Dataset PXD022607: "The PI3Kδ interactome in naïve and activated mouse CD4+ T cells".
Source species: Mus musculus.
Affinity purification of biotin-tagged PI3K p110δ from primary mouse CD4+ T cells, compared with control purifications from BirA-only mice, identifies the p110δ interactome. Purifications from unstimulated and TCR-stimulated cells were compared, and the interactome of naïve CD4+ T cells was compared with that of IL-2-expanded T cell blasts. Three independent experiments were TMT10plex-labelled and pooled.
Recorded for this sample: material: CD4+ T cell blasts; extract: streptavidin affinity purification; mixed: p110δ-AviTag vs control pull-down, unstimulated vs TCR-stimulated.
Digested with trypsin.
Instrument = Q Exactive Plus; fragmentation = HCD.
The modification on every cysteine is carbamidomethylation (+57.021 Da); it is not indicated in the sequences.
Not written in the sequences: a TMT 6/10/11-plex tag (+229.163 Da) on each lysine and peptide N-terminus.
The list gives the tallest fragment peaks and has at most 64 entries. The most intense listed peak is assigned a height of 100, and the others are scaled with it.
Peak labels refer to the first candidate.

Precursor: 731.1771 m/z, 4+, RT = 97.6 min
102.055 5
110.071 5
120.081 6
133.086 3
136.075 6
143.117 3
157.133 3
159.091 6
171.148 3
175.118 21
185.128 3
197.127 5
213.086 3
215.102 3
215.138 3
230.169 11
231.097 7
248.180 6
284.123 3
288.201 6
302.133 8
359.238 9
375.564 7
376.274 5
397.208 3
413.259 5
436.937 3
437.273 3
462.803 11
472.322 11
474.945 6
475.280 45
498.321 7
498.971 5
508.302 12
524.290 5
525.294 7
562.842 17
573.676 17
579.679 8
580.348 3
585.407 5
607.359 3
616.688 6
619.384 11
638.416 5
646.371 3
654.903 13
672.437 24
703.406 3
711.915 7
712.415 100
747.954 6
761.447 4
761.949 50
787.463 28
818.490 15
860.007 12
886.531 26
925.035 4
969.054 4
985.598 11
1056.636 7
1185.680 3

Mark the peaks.
175.118 y1 +R | 288.201 y2 +I | 359.238 y3 +A | 472.322 y4 +L | 585.407 y5 +I | 672.437 y6 +S | 787.463 y7 +D | 886.531 y8 +V | 985.598 y9 +V | 1056.636 y10 +A | 1185.680 y11 +E | 462.803 b4++ | 498.321 b5++ +A | 562.842 b6++ +E | 375.564 b6+++ | 619.384 b7++ +L | 413.259 b7+++ | 654.903 b8++ +A | 436.937 b8+++ | 712.415 b9++ +D | 475.280 b9+++ | 761.949 b10++ +V | 508.302 b10+++ | 818.490 b11++ +L | 579.679 b12+++ +T | 969.054 b14++ +EA | 646.371 b14+++ | 703.406 b9-H2O++ | 860.007 b12-H2O++ | 157.133 internal LA-CO | 185.128 internal LA | 197.127 internal LT-H2O | 213.086 internal TE-H2O | 215.102 internal DV | 215.138 internal LT | 231.097 internal TE | 284.123 internal TEA-H2O | 302.133 internal TEA | 102.055 imm E | 110.071 imm H | 230.169 cleaved tag | 437.273 b8+++ M+1

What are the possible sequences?
TKVHAELADVLTEAVVDSILAIR
Reliability: near certain
Alternative assignments: none

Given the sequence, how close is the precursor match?
Calc. m/z 731.1824, error -7.2 ppm.

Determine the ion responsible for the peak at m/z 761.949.
The peak at m/z 761.949 is the ion b10++, which here means the first 10 residues (TKVHAELADV), charge 2+.

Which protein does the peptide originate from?
T-complex protein 1 subunit zeta (Cct6a, P80317), residues 158 to 180.

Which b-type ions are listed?
b4, b5, b6, b7, b8, b9, b10, b11, b12 and b14.